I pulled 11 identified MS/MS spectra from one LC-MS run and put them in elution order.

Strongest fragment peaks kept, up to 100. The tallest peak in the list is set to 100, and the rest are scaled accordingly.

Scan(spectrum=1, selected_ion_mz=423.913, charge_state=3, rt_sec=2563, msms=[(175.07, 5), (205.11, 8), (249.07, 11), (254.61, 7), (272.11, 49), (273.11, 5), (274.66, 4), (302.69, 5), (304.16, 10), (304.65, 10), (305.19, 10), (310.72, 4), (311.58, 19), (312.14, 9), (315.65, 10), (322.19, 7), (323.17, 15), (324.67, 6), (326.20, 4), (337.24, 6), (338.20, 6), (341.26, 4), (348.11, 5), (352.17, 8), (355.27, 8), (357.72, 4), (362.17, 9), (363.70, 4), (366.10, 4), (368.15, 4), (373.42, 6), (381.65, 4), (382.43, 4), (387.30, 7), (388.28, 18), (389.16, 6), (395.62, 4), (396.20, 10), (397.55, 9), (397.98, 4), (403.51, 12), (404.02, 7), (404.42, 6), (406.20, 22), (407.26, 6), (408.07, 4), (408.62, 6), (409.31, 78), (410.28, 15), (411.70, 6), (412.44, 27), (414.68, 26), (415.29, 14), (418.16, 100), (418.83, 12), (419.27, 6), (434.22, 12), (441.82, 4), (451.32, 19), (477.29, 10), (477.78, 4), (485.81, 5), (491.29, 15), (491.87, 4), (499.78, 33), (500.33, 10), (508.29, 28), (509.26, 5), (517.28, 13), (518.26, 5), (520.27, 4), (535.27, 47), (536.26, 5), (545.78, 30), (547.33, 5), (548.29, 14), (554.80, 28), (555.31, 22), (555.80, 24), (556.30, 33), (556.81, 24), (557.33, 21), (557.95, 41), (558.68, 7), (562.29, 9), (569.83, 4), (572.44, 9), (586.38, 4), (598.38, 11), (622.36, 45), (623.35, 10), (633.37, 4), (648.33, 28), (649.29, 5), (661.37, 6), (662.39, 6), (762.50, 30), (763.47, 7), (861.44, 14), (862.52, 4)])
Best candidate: (+304.21)-ETLNVHPR
Probability: 99%
PTMs: a TMTpro tag on the N-terminus
Matched intensity: 46%
Protein's organism: Streptomyces formicae
Peak assignments:
y1 175.07
y3(2+) 205.11
y4(2+) 254.61
y2 272.11
y5(2+) 311.58
a1 406.20
y3 409.31
y3 M+1 410.28
p-18(3+) 418.16
y7(2+) 418.83
b1 434.22
b6(2+) 499.78
y4 508.29
y4 M+1 509.26
b2-18 517.28
b2-18 M+1 518.26
b2 535.27
b2 M+1 536.26
b7(2+) 548.29
y5 622.36
y5 M+1 623.35
b3 648.33
b3 M+1 649.29
b4 762.50
b4 M+1 763.47
b5 861.44
b5 M+1 862.52

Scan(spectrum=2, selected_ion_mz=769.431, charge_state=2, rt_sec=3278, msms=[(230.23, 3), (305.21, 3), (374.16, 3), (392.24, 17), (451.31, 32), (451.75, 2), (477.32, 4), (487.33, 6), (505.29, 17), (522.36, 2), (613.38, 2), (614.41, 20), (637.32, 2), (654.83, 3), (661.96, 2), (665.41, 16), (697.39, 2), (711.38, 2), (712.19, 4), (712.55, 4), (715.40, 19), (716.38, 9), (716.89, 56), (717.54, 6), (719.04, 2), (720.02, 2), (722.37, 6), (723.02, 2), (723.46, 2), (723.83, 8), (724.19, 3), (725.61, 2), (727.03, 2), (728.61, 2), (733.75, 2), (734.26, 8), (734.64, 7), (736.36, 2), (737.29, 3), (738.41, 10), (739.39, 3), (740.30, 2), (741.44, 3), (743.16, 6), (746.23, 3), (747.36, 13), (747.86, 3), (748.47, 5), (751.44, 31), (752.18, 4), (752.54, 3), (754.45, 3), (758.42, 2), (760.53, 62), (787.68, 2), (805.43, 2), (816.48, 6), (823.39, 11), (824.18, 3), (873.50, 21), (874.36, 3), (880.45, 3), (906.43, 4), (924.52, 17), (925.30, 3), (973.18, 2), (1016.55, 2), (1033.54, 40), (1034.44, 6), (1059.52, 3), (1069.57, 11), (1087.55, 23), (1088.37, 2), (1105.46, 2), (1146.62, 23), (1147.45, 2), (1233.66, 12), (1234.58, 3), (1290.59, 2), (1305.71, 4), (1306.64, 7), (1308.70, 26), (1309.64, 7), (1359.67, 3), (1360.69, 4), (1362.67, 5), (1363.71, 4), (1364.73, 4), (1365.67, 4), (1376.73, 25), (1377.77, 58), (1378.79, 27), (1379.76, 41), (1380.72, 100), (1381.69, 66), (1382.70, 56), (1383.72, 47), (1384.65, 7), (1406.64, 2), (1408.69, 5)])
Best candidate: (+304.21)-SIC(+57.02)GTTYK(+304.21)
Probability: 99%
PTMs: a TMTpro tag on the N-terminus, carbamidomethylation on C3 and a TMTpro tag on K8
Matched intensity: 34%
Protein's organism: Streptomyces formicae
Peak assignments:
b1 392.24
y1 451.31
a2 477.32
b2-18 487.33
b2 505.29
y2 614.41
a3 637.32
b3 665.41
y3-18 697.39
y3 715.40
y3 M+1 716.38
b4 722.37
p-18(2+) 760.53
b5-18 805.43
y4 816.48
b5 823.39
y5 873.50
y5 M+1 874.36
b6-18 906.43
b6 924.52
y6-17 1016.55
y6 1033.54
y6 M+1 1034.44
a7 1059.52
b7-18 1069.57
b7 1087.55
b7 M+1 1088.37
y7 1146.62
y7 M+1 1147.45

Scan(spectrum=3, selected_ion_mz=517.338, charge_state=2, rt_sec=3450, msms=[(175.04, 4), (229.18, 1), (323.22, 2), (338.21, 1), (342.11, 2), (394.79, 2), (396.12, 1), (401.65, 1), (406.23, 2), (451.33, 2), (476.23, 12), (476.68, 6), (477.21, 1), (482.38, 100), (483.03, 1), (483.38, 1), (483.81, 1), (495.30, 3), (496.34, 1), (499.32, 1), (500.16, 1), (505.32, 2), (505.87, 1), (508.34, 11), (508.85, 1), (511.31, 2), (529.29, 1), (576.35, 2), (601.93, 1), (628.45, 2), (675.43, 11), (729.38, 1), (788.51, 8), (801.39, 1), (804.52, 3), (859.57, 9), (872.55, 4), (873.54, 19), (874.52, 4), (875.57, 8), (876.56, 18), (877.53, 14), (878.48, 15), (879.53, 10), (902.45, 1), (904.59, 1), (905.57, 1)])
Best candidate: (+304.21)-TVAVLAR
Probability: 90%
PTMs: a TMTpro tag on the N-terminus
Matched intensity: 17%
Peak assignments:
y1 175.04
b1 406.23
b2 505.32
p-18(2+) 508.34
y5-18 511.31
y6 628.45
b4 675.43
b5 788.51
b6 859.57

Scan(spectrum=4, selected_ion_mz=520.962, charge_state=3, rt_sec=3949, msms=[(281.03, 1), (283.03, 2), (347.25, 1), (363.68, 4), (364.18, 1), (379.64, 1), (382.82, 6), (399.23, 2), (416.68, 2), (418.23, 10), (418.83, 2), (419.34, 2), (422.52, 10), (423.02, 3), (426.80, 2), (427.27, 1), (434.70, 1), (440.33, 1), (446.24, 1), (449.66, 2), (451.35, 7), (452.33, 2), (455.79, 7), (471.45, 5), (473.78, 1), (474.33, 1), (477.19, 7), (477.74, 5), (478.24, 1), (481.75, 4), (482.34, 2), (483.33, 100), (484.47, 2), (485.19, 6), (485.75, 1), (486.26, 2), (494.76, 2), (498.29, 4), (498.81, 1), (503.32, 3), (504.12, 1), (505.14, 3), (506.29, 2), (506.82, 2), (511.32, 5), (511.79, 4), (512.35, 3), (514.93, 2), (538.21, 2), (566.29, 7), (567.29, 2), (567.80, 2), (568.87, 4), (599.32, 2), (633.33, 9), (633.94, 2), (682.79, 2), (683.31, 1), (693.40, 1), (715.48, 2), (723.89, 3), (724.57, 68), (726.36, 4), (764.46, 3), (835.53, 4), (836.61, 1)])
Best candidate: (+304.21)-AVFAAAC(+57.02)DK(+304.21)
Probability: 90%
PTMs: a TMTpro tag on the N-terminus, carbamidomethylation on C7 and a TMTpro tag on K9
Matched intensity: 16%
Protein's organism: Streptomyces formicae
Peak assignments:
y3(2+) 363.68
b5(2+) 382.82
y4(2+) 399.23
b6(2+) 418.23
y1 451.35
y1 M+1 452.33
b7(2+) 498.29
y2 566.29
y2 M+1 567.29
y3 726.36
b5 764.46
b6 835.53
b6 M+1 836.61

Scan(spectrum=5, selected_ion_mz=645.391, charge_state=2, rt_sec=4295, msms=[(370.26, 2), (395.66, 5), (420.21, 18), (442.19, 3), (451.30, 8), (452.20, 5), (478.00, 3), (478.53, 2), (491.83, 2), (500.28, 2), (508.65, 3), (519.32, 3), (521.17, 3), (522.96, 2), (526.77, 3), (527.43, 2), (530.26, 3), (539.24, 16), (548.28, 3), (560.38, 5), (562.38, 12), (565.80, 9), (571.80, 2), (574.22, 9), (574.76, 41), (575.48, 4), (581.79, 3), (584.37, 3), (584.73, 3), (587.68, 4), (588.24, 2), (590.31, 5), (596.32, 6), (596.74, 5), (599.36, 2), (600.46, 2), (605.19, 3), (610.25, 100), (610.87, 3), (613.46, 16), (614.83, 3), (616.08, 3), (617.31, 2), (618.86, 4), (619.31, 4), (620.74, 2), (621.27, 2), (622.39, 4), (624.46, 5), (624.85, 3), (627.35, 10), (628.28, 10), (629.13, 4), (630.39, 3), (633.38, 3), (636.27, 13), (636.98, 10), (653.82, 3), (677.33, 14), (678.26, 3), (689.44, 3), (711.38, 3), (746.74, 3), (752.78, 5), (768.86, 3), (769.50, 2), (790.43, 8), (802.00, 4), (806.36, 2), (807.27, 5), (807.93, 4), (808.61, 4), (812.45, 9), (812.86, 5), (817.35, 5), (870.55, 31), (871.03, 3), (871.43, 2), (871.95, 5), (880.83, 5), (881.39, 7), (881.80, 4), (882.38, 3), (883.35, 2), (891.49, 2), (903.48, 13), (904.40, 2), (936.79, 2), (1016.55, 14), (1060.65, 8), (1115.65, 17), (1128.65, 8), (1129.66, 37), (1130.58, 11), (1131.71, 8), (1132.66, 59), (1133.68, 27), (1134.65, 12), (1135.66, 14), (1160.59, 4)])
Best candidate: (+304.21)-DQELLLVR
Probability: 99%
PTMs: a TMTpro tag on the N-terminus
Matched intensity: 20%
Protein's organism: Streptomyces formicae
Peak assignments:
y3-17 370.26
b1 420.21
y4 500.28
b2-18 530.26
b2 548.28
y5 613.46
p-18(2+) 636.27
b3 677.33
b3 M+1 678.26
b4 790.43
y7 870.55
b5 903.48
b5 M+1 904.40
b6 1016.55
b7 1115.65

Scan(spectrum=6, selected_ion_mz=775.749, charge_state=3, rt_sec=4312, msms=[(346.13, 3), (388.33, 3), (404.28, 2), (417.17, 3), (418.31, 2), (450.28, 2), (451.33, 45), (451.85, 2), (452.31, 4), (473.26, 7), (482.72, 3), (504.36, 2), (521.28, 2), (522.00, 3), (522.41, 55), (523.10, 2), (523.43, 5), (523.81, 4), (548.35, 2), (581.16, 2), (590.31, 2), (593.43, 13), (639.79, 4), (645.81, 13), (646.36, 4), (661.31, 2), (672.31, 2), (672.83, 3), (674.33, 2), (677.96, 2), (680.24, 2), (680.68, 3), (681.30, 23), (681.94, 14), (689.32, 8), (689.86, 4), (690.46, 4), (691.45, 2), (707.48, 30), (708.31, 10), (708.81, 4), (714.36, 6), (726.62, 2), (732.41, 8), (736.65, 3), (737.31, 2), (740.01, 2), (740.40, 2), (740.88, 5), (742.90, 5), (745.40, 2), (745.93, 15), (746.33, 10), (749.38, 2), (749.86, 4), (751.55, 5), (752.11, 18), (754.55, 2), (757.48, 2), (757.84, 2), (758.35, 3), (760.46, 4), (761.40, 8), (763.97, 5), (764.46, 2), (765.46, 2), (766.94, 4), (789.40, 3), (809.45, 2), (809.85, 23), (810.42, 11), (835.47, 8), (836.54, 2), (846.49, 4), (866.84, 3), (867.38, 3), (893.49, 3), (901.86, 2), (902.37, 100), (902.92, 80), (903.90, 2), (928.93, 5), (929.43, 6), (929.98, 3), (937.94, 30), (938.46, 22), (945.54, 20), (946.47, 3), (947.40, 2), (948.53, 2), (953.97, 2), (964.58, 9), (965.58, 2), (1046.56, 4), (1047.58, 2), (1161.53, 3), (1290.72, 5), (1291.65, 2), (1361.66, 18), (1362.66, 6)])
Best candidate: (+304.21)-VADAAGGVTDEAWANAAK(+304.21)
Probability: 99%
PTMs: a TMTpro tag on the N-terminus and a TMTpro tag on K18
Matched intensity: 53%
Protein's organism: Streptomyces formicae
Peak assignments:
b1 404.28
y1 451.33
y2 522.41
b9(2+) 523.81
y3 593.43
b11(2+) 645.81
b4 661.31
b12(2+) 681.30
y4 707.48
y4 M+1 708.31
b5 732.41
b6 789.40
b14(2+) 809.85
b7 846.49
b16(2+) 902.37
b17(2+) 937.94
b8 945.54
b8 M+1 946.47
y6 964.58
y6 M+1 965.58
b9 1046.56
b9 M+1 1047.58
b10 1161.53
b11 1290.72
b11 M+1 1291.65
b12 1361.66

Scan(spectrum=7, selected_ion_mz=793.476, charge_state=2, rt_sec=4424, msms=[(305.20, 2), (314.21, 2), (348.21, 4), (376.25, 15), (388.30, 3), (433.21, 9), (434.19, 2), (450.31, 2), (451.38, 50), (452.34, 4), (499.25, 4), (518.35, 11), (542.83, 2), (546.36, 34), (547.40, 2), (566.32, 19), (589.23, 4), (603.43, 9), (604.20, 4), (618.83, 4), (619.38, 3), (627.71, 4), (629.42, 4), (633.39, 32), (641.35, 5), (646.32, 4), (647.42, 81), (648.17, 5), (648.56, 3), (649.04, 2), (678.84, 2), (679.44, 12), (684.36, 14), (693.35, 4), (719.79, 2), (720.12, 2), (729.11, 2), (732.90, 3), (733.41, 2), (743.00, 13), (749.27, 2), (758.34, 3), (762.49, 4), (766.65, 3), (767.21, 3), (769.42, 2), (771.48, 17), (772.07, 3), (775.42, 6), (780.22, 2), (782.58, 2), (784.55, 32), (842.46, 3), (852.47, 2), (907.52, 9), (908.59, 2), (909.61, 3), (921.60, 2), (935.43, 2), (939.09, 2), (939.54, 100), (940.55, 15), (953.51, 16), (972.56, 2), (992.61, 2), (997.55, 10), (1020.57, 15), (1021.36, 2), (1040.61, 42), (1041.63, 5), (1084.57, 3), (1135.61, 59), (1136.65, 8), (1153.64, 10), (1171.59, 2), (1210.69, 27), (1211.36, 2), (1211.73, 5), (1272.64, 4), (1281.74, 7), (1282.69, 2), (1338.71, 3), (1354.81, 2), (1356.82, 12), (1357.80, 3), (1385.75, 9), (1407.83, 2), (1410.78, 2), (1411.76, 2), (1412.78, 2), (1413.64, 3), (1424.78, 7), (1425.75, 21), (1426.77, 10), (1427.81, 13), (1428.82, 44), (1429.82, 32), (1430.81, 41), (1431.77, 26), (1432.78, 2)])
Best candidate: (+304.21)-AGLTPYLDK(+304.21)
Probability: 99%
PTMs: a TMTpro tag on the N-terminus and a TMTpro tag on K9
Matched intensity: 54%
Peak assignments:
a1 348.21
b1 376.25
b2 433.21
b2 M+1 434.19
y1 451.38
y1 M+1 452.34
a3 518.35
b3 546.36
b3 M+1 547.40
y2 566.32
a4 619.38
b4-18 629.42
b4 647.42
y3 679.44
p-18(2+) 784.55
y4 842.46
b6 907.52
b6 M+1 908.59
y5 939.54
y5 M+1 940.55
a7 992.61
b7 1020.57
y6 1040.61
y6 M+1 1041.63
b8 1135.61
y7 1153.64
y8 1210.69

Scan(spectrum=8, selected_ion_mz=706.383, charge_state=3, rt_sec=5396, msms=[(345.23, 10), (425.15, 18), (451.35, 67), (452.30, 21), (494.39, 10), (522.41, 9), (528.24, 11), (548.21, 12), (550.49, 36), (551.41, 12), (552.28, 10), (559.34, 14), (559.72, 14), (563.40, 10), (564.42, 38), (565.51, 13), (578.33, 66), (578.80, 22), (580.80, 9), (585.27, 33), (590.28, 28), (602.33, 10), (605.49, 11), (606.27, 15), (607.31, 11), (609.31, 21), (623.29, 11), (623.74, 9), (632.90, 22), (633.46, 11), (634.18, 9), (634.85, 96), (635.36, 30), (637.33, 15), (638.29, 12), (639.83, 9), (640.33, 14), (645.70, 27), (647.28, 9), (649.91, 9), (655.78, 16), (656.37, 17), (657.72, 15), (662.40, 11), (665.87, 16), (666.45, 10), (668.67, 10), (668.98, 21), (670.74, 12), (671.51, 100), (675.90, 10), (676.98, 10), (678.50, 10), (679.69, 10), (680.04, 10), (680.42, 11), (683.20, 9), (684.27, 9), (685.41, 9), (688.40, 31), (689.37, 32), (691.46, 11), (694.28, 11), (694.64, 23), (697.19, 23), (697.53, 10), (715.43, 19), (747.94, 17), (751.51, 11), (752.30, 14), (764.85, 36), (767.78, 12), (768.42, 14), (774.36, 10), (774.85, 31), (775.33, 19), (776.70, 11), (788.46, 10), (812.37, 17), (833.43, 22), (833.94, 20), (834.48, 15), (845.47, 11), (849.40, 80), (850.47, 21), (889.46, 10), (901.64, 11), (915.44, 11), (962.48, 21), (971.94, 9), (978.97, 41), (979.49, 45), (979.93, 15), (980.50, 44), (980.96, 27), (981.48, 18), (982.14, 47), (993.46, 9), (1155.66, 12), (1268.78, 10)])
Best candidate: (+304.21)-RFLSFAELPEETAFR
Probability: 98%
PTMs: a TMTpro tag on the N-terminus
Matched intensity: 20%
Protein's organism: Streptomyces formicae
Peak assignments:
y7(2+) 425.15
y4 494.39
b7(2+) 578.33
y5 623.29
b8(2+) 634.85
b10(2+) 747.94
y6 752.30
b11(2+) 812.37
y7 849.40
y7 M+1 850.47
y8 962.48
b14(2+) 971.94
b7 1155.66
b8 1268.78

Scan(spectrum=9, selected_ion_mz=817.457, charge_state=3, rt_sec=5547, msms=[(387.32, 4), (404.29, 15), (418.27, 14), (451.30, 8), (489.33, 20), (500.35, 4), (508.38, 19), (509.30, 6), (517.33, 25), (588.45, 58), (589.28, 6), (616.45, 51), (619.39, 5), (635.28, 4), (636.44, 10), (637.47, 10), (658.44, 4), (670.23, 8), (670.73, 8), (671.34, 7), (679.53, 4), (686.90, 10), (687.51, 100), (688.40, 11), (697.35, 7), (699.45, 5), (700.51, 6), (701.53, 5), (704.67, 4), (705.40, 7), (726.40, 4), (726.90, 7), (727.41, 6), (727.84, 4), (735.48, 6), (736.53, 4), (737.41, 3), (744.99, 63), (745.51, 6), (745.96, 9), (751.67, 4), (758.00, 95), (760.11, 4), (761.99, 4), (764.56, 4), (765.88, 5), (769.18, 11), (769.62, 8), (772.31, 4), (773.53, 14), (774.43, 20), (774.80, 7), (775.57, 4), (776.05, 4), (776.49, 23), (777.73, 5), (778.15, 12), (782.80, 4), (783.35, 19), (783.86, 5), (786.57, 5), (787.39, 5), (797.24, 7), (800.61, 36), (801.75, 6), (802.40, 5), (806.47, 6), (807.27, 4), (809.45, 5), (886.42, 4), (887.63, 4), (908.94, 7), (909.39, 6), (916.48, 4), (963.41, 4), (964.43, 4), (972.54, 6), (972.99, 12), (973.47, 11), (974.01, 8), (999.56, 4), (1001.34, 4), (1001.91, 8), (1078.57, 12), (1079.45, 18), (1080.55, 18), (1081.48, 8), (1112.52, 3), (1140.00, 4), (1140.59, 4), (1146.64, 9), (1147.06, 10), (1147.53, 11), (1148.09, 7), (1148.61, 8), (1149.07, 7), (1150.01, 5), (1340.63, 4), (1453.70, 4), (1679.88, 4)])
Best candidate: (+304.21)-MEAVLDDPYILIHQGK(+304.21)
Probability: 90%
PTMs: a TMTpro tag on the N-terminus and a TMTpro tag on K16
Matched intensity: 16%
Peak assignments:
y1 451.30
y2 508.38
y2 M+1 509.30
b8(2+) 588.45
y3 or b3 636.44
b9(2+) 670.23
y9(2+) 686.90
b10(2+) 726.40
b4 735.48
y4 773.53
b11(2+) 783.35
b7 1078.57

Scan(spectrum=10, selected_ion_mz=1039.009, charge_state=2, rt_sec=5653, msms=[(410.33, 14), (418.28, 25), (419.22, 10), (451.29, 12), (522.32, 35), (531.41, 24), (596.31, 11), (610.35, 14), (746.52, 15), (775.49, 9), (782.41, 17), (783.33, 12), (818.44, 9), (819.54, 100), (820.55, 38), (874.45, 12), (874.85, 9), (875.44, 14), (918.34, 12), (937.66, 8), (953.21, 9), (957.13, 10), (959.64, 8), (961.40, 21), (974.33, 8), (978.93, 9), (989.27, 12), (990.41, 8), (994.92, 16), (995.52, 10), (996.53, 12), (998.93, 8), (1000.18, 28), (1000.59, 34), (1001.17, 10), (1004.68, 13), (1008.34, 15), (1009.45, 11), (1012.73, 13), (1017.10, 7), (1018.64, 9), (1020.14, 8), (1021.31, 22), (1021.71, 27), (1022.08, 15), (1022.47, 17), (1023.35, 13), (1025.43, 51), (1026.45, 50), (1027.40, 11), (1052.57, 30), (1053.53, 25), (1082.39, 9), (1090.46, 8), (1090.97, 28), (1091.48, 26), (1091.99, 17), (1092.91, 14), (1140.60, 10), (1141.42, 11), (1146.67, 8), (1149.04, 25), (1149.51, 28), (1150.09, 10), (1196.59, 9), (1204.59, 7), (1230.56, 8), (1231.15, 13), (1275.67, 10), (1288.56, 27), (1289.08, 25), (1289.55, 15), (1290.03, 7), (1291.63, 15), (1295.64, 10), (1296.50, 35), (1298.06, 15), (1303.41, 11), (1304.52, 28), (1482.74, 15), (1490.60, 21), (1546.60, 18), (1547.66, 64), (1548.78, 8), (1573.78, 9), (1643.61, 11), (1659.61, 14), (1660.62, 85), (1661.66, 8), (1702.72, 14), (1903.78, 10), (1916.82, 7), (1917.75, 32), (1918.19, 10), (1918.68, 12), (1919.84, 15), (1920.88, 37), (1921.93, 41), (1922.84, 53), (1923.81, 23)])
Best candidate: (+304.21)-ILGWYDNEWGYSNR
Probability: 90%
PTMs: a TMTpro tag on the N-terminus
Matched intensity: 18%
Protein's organism: Streptomyces formicae
Peak assignments:
b1 418.28
y4-17 522.32
b2 531.41
y5 596.31
a4 746.52
y6 782.41
b5 937.66
y8 1025.43
b6 1052.57
b6 M+1 1053.53
y9 1140.60
b7-17 1149.51
b8 1295.64
y10 1303.41
y12 1546.60
y13 1659.61

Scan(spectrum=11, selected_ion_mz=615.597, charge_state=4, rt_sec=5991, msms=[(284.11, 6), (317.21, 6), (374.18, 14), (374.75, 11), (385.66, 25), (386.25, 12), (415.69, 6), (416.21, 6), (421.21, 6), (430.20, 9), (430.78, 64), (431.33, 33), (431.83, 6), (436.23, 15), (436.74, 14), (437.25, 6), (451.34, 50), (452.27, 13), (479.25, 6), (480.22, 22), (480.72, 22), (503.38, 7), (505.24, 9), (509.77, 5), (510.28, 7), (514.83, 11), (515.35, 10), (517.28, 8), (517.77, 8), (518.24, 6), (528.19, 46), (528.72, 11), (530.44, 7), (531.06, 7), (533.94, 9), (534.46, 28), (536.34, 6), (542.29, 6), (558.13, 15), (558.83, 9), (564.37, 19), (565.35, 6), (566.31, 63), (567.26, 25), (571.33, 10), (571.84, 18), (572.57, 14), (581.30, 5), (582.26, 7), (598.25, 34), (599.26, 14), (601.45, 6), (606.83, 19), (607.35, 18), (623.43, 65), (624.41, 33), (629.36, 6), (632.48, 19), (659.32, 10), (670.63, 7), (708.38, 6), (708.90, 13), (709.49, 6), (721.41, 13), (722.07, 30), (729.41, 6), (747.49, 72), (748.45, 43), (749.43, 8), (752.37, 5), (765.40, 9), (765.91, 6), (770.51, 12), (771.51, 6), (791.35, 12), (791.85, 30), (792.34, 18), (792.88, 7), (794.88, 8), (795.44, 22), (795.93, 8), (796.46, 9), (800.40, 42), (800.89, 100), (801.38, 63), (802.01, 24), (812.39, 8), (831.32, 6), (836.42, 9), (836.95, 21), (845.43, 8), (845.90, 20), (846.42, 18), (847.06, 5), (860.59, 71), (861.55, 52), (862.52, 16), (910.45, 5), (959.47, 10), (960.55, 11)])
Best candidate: (+304.21)-VTLELPADGQLFTFGDK(+304.21)
Probability: 99%
PTMs: a TMTpro tag on the N-terminus and a TMTpro tag on K17
Matched intensity: 33%
Protein's organism: Streptomyces formicae
Peak assignments:
y5(2+) 436.23
y1 451.34
y1 M+1 452.27
y2 566.31
y2 M+1 567.26
b8(2+) 572.57
y3 623.43
y3 M+1 624.41
b11(2+) 721.41
b4 747.49
b4 M+1 748.45
y4 770.51
y4 M+1 771.51
y12(2+) 800.89
b5 860.59

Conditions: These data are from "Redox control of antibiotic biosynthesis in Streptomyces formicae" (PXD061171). Material from Streptomyces formicae was analysed. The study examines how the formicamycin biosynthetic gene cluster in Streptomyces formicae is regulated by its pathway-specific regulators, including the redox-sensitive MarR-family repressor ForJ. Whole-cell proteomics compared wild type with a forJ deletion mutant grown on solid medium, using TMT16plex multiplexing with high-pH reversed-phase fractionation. Sample details: material: whole-cell biomass; medium: SFM agar; time: 5 days growth. Digestion of the proteins employed trypsin. Mass spectrometer Orbitrap Eclipse, fragmentation CID. MS2 resolution: low (0.5 m/z tolerance).